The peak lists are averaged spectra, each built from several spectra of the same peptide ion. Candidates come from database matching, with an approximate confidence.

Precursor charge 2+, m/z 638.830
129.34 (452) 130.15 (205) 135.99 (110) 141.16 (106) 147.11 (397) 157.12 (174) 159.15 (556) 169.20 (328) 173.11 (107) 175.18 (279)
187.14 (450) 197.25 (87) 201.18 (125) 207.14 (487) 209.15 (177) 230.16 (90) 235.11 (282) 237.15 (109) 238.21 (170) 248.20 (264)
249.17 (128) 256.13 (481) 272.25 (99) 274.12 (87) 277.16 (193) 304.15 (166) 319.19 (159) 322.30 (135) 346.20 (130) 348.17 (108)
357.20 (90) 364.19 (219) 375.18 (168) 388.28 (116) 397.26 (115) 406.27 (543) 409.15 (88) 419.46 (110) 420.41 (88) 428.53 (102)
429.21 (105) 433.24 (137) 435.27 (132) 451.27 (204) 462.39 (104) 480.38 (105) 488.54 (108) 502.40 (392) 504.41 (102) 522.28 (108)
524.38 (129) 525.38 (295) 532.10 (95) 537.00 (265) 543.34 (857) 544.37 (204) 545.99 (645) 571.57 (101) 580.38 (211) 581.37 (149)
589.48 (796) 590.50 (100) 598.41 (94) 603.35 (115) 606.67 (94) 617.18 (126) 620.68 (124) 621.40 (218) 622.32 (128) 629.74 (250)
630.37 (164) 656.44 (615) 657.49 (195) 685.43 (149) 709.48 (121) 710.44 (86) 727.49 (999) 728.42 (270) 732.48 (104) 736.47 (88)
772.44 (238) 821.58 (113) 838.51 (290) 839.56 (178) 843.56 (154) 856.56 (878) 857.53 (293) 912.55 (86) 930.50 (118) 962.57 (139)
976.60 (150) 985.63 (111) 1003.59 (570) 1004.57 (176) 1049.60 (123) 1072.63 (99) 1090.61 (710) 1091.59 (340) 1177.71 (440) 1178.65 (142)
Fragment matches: 727.49 is y7; 856.56 is y8; 543.34 is y5; 589.48 is y11++; 1090.61 is y10; 545.99 is y10++; 656.44 is y6; 1003.59 is y9; 159.15 is a2; 406.27 is y4; 256.13 is b3-H2O; 187.14 is b2; 1177.71 is y11; 147.11 is y1; 502.40 is y9++; 1091.59 is y10 isotope; 169.20 is b2-H2O; 525.38 is y5-H2O; 857.53 is y8 isotope; 838.51 is y8-H2O; 728.42 is y7 isotope; 248.20 is y2; 621.40 is b6; 544.37 is y5 isotope; 657.49 is y6 isotope; 839.56 is y8-H2O isotope; 1004.57 is y9 isotope; 319.19 is y3; 1178.65 is y11 isotope; 709.48 is y7-H2O; 388.28 is y4-H2O; 603.35 is b6-H2O; 522.28 is a5; 1072.63 is y10-H2O; 230.16 is y2-H2O; 274.12 is b3
Top hit: VSSFEALHSATK (confident, 99%)
Mods: none | Calculated monoisotopic mass: 1275.6459 Da | Share of listed intensity explained: 59%

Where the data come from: The sample is from Zea mays. How were the ions fragmented? By HCD. Fragments were measured at unit resolution, so match them within 0.5 m/z.